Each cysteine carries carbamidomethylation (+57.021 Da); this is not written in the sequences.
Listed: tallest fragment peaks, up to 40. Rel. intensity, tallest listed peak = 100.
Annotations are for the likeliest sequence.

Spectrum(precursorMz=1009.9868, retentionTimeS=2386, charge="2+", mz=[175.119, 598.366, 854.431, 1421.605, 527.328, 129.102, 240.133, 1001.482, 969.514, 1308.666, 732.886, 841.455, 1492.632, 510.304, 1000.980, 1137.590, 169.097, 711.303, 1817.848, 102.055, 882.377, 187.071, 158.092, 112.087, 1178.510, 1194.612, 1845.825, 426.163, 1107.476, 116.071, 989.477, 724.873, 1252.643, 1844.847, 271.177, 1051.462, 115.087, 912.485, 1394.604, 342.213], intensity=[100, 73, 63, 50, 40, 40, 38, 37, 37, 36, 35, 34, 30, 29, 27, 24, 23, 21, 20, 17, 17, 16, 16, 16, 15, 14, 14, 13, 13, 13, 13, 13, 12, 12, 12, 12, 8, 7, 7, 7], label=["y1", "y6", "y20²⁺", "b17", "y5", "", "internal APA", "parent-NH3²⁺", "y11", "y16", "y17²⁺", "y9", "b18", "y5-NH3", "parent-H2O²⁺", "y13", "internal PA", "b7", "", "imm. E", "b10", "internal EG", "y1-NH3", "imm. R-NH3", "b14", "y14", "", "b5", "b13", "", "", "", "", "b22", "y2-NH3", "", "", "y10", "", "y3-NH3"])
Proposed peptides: {"(pyro)-QAEGGERGGGPAGAGGEAPAALR": 0.99}
Mods: cyclisation to pyroglutamate on the N-terminus; Elemental formula: C82H131N29O31; Theoretical neutral mass: 2017.9566 Da; Error: +1.2 ppm; Share of listed intensity explained: 85%; Backbone bonds with an ion: 12 of 22; Protein match: Exosome complex component MTR3 (EXOSC6, Q5RKV6); Measured neutral mass: 2017.959 Da

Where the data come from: Source organism: Homo sapiens. Experimental condition: material: peripheral blood mononuclear cells; treatment: inflammatory stimulation plus dexamethasone; extract: nuclear proteins; method: Q Exactive LC-MS/MS. Peptides were generated by digestion with trypsin. Fragmentation type: HCD.